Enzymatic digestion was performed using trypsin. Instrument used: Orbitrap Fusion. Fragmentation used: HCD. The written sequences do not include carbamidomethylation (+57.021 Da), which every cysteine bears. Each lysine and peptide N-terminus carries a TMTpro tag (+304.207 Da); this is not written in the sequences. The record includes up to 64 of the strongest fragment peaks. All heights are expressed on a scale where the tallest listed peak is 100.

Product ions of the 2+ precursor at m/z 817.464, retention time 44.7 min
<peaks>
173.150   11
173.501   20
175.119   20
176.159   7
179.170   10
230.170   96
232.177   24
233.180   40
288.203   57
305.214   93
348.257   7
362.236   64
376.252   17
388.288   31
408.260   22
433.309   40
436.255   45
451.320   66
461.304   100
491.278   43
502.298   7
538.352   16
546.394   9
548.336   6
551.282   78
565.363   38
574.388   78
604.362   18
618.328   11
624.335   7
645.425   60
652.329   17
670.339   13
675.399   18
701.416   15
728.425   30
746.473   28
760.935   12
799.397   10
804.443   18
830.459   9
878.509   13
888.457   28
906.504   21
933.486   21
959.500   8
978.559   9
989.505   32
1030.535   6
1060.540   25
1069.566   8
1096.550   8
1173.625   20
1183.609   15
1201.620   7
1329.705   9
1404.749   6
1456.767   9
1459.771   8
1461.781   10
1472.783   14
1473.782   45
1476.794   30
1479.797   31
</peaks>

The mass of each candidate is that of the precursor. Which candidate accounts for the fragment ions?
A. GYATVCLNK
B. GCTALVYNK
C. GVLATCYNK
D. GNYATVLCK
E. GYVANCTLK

Option: C; peptide: GVLATCYNK.

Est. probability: 99%
Assigned peaks:
ion	m/z
whole tag	305.214
b1	362.236
a2	433.309
y1	451.320
b2	461.304
a3	546.394
y2-NH3	548.336
y2	565.363
b3	574.388
b4	645.425
y3	728.425
b5	746.473
a6	878.509
y4	888.457
b6	906.504
y5	989.505
y6	1060.540
b7	1069.566
y7	1173.625
b8	1183.609